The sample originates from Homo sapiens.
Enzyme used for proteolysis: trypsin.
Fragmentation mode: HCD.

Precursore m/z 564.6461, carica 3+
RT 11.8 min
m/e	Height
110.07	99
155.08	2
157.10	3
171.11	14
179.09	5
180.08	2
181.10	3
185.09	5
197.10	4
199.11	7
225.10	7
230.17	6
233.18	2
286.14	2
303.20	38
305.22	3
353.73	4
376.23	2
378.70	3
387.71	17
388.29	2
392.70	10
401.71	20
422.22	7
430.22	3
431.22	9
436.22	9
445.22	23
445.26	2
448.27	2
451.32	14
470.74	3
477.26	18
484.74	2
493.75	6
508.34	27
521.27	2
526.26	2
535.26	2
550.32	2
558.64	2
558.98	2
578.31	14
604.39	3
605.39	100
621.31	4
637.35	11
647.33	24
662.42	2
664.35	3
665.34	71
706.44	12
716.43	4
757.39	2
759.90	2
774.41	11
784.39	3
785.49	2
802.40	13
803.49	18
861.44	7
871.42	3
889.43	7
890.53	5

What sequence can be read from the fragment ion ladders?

Precursor m/z 564.6461 at 3+ works out to 1690.916 Da neutral mass.

y-ion series, C-terminus onward, starting at 19.018 (water plus a proton):
y1 451.32: +432.30 = K(+304.21)
y2 508.34: +57.02 = G
y3 605.39: +97.05 = P
y4 706.44: +101.05 = T
y5 803.49: +97.05 = P
y6 890.53: +87.04 = S
Delta mass, final y ion to intact peptide (MH+): 801.39 = an unresolved gap

With a proton (1.007) as the starting point, the b ladder from the N-terminus reads:
b2 477.26: +476.25 = a gap that may be D + G, after taking off the terminal +304.21 (this step gives no order)
b3 578.31: +101.05 = T
b4 665.34: +87.03 = S
b5 802.40: +137.06 = H
b6 889.43: +87.03 = S

That gives [476.25]TSHSPTPGK[TMTpro]; these steps do not settle the rest.

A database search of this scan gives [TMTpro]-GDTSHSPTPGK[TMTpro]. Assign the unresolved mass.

476.25 Da is [TMTpro]-GD, whose residues add up to 476.256.
Peptide mass: 1690.914 Da (calculated).

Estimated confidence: high, 99%
Assignments:
y3	605.39
imm H	110.07
b4	665.34
y3^2	303.20
y2	508.34
b4-18	647.33
b6^2	445.22
b5^2	401.71
y5	803.49
b2	477.26
internal-PT-28	171.11
b3	578.31
y1	451.32
b5	802.40
y4	706.44
a5	774.41
a4	637.35
b5-18^2	392.70
b6-18^2	436.22
internal-PT	199.11
internal-SH	225.10
b6	889.43
a6	861.44
b7^2	493.75
y6	890.53
internal-SP	185.09
y4^2	353.73
internal-SH-28	197.10
b10^2	621.31
whole tag	305.22
internal-SP-28	157.10
b6-18	871.42
internal-PT-18	181.10
b5-18	784.39
b8-18^2	535.26
parent-17^3	558.98
b7-18^2	484.74
a3	550.32
parent-18^3	558.64
internal-SPT	286.14
internal-PG	155.08
y5-18	785.49